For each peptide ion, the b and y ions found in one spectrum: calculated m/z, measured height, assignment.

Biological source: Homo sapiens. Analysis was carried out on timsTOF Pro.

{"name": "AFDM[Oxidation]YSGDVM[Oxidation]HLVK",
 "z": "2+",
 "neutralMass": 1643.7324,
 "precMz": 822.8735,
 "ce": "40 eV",
 "peaks": [[334.140, 100, "b3"], [359.265, 9, "y3"], [496.324, 26, "y4"], [644.238, 10, "b5"], [857.455, 68, "y7"], [914.476, 45, "y8"], [1001.508, 73, "y9"], [1164.572, 73, "y10"], [1426.634, 64, "y12"]]}

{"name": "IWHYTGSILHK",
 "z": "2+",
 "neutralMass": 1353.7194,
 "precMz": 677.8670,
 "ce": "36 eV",
 "peaks": [[437.230, 100, "b3"], [654.393, 18, "y6"], [755.441, 47, "y7"], [845.394, 76, "b7"], [918.504, 71, "y8"], [1055.563, 36, "y9"]]}

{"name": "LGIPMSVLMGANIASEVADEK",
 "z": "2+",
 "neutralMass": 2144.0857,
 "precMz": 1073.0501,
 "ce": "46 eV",
 "peaks": [[391.182, 100, "y3"], [512.290, 24, "b5"], [561.288, 63, "y5"], [698.391, 47, "b7"], [811.475, 59, "b8"], [1070.574, 42, "b11"], [1075.527, 74, "y10"], [1146.564, 84, "y11"], [1203.585, 43, "y12"], [1334.626, 37, "y13"], [1368.738, 46, "b14"], [1447.710, 60, "y14"], [1546.778, 50, "y15"]]}

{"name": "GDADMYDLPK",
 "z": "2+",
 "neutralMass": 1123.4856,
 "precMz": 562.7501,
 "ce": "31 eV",
 "peaks": [[244.166, 43, "y2"], [357.250, 57, "y3"], [472.277, 85, "y4"], [490.160, 52, "b5"], [635.340, 72, "y5"], [766.380, 100, "y6"], [881.407, 49, "y7"], [952.444, 45, "y8"]]}

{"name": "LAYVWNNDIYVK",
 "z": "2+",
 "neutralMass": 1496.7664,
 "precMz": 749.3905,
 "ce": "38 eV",
 "peaks": [[348.192, 24, "b3"], [409.245, 100, "y3"], [447.260, 40, "b4"], [522.329, 21, "y4"], [633.340, 27, "b5"], [637.356, 12, "y5"], [747.382, 24, "b6"], [751.398, 21, "y6"], [865.441, 27, "y7"], [976.452, 3, "b8"], [1051.521, 27, "y8"], [1089.536, 23, "b9"], [1150.589, 14, "y9"]]}

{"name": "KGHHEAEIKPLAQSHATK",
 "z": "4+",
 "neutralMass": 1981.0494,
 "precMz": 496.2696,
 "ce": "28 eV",
 "peaks": [[248.160, 56, "y2"], [319.198, 63, "y3"], [323.183, 75, "b3"], [330.664, 100, "b6^2"], [395.186, 61, "b7^2"], [428.238, 79, "y8^2"], [456.257, 69, "y4"], [460.242, 31, "b4"], [540.812, 60, "y10^2"], [543.289, 53, "y5"], [589.284, 31, "b5"], [620.844, 28, "b11^2"], [660.321, 44, "b6"], [671.347, 55, "y6"], [742.384, 54, "y7"], [789.364, 75, "b7"], [855.468, 82, "y8"], [902.448, 33, "b8"], [952.521, 35, "y9"], [1240.680, 31, "b11"]]}

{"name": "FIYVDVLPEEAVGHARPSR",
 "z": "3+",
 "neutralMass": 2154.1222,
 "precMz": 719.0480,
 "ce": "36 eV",
 "peaks": [[586.342, 33, "y5"], [780.422, 100, "y7"], [879.491, 25, "y8"], [950.528, 53, "y9"], [1205.609, 35, "b10"], [1208.613, 30, "y11"]]}

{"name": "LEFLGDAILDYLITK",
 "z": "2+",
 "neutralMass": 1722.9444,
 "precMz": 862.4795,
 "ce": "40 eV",
 "peaks": [[243.134, 100, "b2"], [248.160, 48, "y2"], [361.245, 66, "y3"], [390.202, 26, "b3"], [503.286, 47, "b4"], [560.308, 63, "b5"], [637.392, 37, "y5"], [746.372, 45, "b7"], [752.419, 75, "y6"], [865.503, 35, "y7"], [972.540, 10, "b9"], [978.587, 41, "y8"], [1049.624, 43, "y9"], [1164.651, 38, "y10"], [1221.672, 23, "y11"], [1334.757, 15, "y12"], [1481.825, 12, "y13"]]}

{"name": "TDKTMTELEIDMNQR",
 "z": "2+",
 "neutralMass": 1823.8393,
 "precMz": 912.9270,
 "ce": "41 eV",
 "peaks": [[446.225, 84, "b4"], [548.261, 71, "y4"], [663.288, 49, "y5"], [776.372, 100, "y6"], [905.415, 51, "y7"], [1018.499, 62, "y8"], [1147.541, 24, "y9"]]}

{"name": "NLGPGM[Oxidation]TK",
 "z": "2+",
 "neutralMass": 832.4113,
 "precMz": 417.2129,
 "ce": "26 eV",
 "peaks": [[228.134, 100, "b2"], [248.160, 70, "y2"], [395.196, 88, "y3"], [452.217, 71, "y4"], [549.270, 78, "y5"], [606.292, 63, "y6"], [719.376, 67, "y7"]]}

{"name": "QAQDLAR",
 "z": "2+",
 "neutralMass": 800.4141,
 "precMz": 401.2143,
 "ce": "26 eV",
 "peaks": [[246.156, 51, "y2"], [359.240, 74, "y3"], [474.267, 56, "y4"], [602.326, 100, "y5"], [673.363, 35, "y6"]]}